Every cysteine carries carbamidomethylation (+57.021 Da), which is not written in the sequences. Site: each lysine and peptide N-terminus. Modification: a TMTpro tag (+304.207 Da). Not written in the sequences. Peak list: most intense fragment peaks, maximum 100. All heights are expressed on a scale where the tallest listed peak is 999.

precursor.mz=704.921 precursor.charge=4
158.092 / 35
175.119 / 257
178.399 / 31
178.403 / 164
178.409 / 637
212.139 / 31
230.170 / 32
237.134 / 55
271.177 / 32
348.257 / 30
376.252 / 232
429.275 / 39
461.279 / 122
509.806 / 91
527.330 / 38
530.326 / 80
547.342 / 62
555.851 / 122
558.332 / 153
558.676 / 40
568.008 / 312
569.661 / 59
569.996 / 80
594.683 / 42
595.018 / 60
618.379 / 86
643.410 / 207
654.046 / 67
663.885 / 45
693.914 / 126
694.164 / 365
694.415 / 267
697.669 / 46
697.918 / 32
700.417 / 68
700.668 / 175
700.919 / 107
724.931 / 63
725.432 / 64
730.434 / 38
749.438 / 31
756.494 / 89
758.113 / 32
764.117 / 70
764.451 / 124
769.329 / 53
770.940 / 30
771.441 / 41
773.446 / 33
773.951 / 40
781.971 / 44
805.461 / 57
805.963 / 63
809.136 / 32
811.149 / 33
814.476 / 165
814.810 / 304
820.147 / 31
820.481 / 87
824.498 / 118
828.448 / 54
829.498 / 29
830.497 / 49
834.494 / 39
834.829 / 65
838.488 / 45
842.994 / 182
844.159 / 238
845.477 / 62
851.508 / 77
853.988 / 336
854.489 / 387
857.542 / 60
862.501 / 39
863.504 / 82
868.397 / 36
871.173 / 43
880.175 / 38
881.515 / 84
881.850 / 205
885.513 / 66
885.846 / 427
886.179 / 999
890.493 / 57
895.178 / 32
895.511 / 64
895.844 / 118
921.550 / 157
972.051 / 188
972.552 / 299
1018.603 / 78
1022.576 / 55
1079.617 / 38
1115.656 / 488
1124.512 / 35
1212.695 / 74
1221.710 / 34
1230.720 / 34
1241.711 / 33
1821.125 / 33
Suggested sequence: APGLLTPRPPGSPRPPPPVTPAALR - 99%
Monoisotopic mass: 2815.6509 Da
Protein: Proline-rich protein 36 (PRR36, Q9H6K5)
Location: 21-45
Observed mass: 2815.655 Da
Residues whose order the peaks leave open: P2-G3, P7-R8, P10-S12, P13-R14, P18-V19, P21-A22, A23-L24
Explained peaks: y1 +R at 175.12, y5 at 527.33, y8 +PVT at 824.50, y9 +P at 921.55, y9^2+ at 461.28, y10 +P at 1018.60, y10^2+ at 509.81, y11 +P at 1115.66, y11^2+ at 558.33, y16^2+ at 805.46, y17^2+ +P at 853.99, y17^3+ at 569.66, y19^3+ +PR at 654.05, y24^3+ at 814.48, b1 +A at 376.25, b3 +PG at 530.33, b4 +L at 643.41, b5 +L at 756.49, b6 +T at 857.54, b8^2+ +PR at 555.85, b12^2+ at 724.93, b14^2+ +PR at 851.51, b14^3+ at 568.01, b19^3+ at 730.43, b20^3+ +T at 764.12, b22^3+ +PA at 820.15, b24^3+ +AL at 881.52, y1-17 at 158.09, y2-17 at 271.18, y17-17^2+ at 845.48, y19-17^2+ at 972.05, y20-17^2+ at 1022.58, y24-17^2+ at 1212.70, b8-17^2+ at 547.34, b13-18^2+ at 764.45, b14-17^2+ at 842.99, a1 at 348.26, precursor-18^4+ at 700.42, precursor-17^4+ at 700.67, y17^3+ isotope at 570.00, precursor-17^4+ isotope at 700.92, b12^2+ isotope at 725.43, y16^2+ isotope at 805.96, y24^3+ isotope at 814.81, b22^3+ isotope at 820.48, y17^2+ isotope at 854.49, b24^3+ isotope at 881.85, y19-17^2+ isotope at 972.55

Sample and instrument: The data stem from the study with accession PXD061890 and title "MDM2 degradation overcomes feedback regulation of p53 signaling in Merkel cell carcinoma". Source organism: Homo sapiens. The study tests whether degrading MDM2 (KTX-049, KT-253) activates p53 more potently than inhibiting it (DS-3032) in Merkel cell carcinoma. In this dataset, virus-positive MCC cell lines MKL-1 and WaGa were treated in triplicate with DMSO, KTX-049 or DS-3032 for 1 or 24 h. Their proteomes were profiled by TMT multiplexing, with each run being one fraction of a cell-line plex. Proteolysis: trypsin. Which instrument and fragmentation? Orbitrap Fusion Lumos and HCD.